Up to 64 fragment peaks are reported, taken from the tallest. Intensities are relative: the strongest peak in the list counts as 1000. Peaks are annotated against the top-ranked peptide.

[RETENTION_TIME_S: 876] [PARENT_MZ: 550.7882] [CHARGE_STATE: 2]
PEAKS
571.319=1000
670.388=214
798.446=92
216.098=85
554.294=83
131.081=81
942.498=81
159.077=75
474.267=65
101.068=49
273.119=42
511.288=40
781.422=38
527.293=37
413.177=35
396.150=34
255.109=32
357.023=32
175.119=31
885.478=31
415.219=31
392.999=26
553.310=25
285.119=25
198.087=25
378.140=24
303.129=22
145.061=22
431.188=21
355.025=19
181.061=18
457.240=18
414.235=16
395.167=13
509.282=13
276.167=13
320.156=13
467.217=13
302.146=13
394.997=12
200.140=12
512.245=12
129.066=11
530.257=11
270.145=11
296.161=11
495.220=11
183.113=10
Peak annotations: 175.119 = y1 +R | 276.167 = y2 +T | 474.267 = y4 +PT | 571.319 = y5 +P | 670.388 = y6 +V | 798.446 = y7 +Q | 885.478 = y8 +S | 942.498 = y9 +G | 159.077 = b2 +SA | 216.098 = b3 +G | 303.129 = b4 +S | 431.188 = b5 +Q | 530.257 = b6 +V | 457.240 = y4-NH3 | 553.310 = y5-H2O | 554.294 = y5-NH3 | 781.422 = y7-NH3 | 198.087 = b3-H2O | 285.119 = b4-H2O | 413.177 = b5-H2O | 512.245 = b6-H2O | 131.081 = a2 | 129.066 = internal-AG | 145.061 = internal-GS | 255.109 = internal-GSQ-H2O | 273.119 = internal-GSQ | 296.161 = internal-PPT
Interpretation: SAGSQVPPTTR
Probability correct: 99%
Close rivals: none
Mods: none; Chemical formula: C45H77N15O17; Calculated monoisotopic mass: 1099.5622 Da; Error: -0.3 ppm; Explained intensity: 83%; Bond coverage: 8 of 10; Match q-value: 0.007; From protein: Carbohydrate binding domain cbm49 protein (ACA1_245650, L8GK98); Protein's organism: Acanthamoeba castellanii; Termini: one end was not made by the enzyme; Residues whose order the peaks leave open: S1-A2, P8-T9

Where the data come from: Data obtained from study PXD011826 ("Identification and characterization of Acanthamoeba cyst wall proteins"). Taxon: Acanthamoeba castellanii str. Neff. The sample: strain: Neff; material: purified mature cyst walls. Proteins were proteolysed with chymotrypsin.